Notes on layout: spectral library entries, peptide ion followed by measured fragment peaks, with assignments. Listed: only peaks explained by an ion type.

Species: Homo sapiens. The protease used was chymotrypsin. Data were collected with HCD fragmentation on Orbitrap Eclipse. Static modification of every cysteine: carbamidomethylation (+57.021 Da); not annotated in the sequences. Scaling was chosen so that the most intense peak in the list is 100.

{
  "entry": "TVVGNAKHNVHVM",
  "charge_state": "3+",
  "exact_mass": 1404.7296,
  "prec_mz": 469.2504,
  "MZ": [150.059, 173.129, 201.124, 249.127, 271.142, 342.179, 351.178, 386.186, 553.781, 579.319, 599.298, 603.315, 736.357, 935.488],
  "rel_int": [5, 100, 21, 8, 8, 4, 4, 9, 11, 4, 4, 19, 11, 4],
  "annotation": ["y1", "a2", "b2", "y2", "VGN internal", "VGNA internal", "HNV internal", "y3", "y10++", "b11++", "y5", "y11++", "y6", "y8"]
}
Assignment confidence: 0.99